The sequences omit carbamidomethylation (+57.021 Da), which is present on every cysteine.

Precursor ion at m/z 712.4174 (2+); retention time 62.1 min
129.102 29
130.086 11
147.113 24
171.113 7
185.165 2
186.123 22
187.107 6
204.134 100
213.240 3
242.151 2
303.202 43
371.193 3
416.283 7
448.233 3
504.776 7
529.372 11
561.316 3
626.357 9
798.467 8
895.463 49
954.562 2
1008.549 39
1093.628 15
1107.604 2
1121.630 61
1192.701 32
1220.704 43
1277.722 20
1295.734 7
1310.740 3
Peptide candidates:
1. IGAEVRPGDILVGK (99%)
Intensity explained: 98%
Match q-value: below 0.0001
Precursor neutral mass: 1422.820 Da
Fragment assignments: 129.102 [y1-H2O] | 130.086 [y1-NH3] | 147.113 [y1] | 171.113 [b2] | 186.123 [y2-H2O] | 187.107 [y2-NH3] | 204.134 [y2] | 242.151 [b3] | 303.202 [y3] | 371.193 [b4] | 416.283 [y4] | 448.233 [b9^2] | 504.776 [b10^2] | 529.372 [y5] | 561.316 [b11^2] | 626.357 [b6] | 798.467 [y8] | 895.463 [b9] | 954.562 [y9] | 1008.549 [b10] | 1093.628 [a11] | 1121.630 [b11] | 1192.701 [a12] | 1220.704 [b12] | 1277.722 [b13] | 1310.740 [y13]

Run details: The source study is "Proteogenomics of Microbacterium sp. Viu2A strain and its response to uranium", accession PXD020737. The analysed material came from Microbacterium sp. Digestion enzyme: trypsin. Analysis was carried out on Q Exactive HF.